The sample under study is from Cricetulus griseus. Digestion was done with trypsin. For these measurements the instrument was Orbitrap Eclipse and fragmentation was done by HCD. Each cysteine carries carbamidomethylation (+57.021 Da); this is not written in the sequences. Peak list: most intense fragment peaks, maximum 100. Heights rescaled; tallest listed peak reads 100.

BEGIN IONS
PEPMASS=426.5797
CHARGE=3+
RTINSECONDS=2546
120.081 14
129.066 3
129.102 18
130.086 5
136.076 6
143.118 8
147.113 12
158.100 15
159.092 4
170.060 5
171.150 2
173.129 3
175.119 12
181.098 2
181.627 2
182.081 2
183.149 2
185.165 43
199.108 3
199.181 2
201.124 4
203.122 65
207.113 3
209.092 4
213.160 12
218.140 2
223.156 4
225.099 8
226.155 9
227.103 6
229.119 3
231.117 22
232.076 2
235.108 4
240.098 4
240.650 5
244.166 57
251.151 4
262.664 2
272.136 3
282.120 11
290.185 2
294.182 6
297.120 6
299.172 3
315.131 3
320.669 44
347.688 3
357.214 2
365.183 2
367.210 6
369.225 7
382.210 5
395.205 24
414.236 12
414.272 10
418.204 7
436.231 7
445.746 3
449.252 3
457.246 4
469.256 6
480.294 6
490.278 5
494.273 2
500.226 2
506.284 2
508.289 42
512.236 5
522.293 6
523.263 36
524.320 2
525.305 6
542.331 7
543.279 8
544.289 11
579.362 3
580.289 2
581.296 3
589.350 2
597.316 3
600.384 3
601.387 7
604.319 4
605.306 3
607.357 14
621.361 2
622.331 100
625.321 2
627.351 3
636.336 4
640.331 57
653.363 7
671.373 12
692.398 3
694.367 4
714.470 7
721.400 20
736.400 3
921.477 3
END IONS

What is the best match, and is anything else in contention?
SHGLLVEQGIPK
ID confidence: 99%
Alternative assignments: none close

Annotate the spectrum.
{"y2": 244.166, "b5": 508.289, "b4": 395.205, "y1-H2O": 129.102, "b6": 607.357, "y6": 671.373, "y1": 147.113, "b3": 282.120, "y4": 414.272, "y2-H2O": 226.155, "b2": 225.099, "y5": 542.331, "y6-H2O": 653.363, "a5": 480.294, "a4": 367.210, "y5-NH3": 525.305, "internal EQG-H2O": 297.120, "b5-H2O": 490.278, "y1-NH3": 130.086, "internal EQG": 315.131, "internal QGI": 299.172, "b7": 736.400, "a6": 579.362, "b9": 921.477, "b6-H2O": 589.350}
Likely co-fragmented peptide: MVVSFNR [z=2] - y1 175.119, b2 231.117, y3 436.231, y4 523.263, y5 622.331, y6 721.400